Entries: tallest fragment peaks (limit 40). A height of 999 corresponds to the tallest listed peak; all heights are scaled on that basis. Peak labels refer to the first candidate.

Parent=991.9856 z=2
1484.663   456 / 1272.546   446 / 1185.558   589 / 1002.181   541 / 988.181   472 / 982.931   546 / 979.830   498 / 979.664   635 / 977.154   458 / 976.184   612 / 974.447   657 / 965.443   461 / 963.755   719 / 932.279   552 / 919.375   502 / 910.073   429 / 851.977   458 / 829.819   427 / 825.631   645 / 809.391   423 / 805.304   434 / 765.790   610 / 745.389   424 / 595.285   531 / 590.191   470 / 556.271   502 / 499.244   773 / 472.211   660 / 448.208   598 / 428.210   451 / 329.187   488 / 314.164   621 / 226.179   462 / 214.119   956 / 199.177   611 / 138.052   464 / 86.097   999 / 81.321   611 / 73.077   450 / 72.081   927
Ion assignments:
m/z 448.21: y4
m/z 595.29: y5
m/z 1185.56: y10
m/z 214.12: b2
m/z 428.21: b4
m/z 499.24: b5
m/z 556.27: b6
m/z 72.08: imm. V
m/z 86.10: imm. L/I
Sequence: [Carbamyl]-AVVDAGEINAYEIFSGER
Match confidence: low, 40%
Also possible: n/a
Observed mass: 1981.957 Da

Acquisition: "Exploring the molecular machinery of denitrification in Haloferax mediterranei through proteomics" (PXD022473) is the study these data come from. Sample organism: Haloferax mediterranei ATCC 33500. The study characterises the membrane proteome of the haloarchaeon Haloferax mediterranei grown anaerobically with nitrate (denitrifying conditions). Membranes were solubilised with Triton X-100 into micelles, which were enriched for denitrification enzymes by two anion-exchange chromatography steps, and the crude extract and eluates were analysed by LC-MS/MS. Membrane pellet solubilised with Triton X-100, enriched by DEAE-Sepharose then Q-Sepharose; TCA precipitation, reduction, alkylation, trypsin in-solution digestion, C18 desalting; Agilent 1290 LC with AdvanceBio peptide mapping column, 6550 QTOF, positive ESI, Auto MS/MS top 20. Conditions of this sample: strain: R-4 (ATCC 33500); material: membrane fraction (detergent micelles); genotype: wild type; treatment: anaerobic with 50 mM nitrate (denitrifying); time: 6 days anaerobic incubation; medium: 20% salt water with 0.5% yeast extract; extract: Triton X-100 solubilised membrane proteins; method: reversed-phase peptide LC, positive ESI QTOF, Auto MS/MS. Protease used: trypsin. Peptide fragmentation: CID.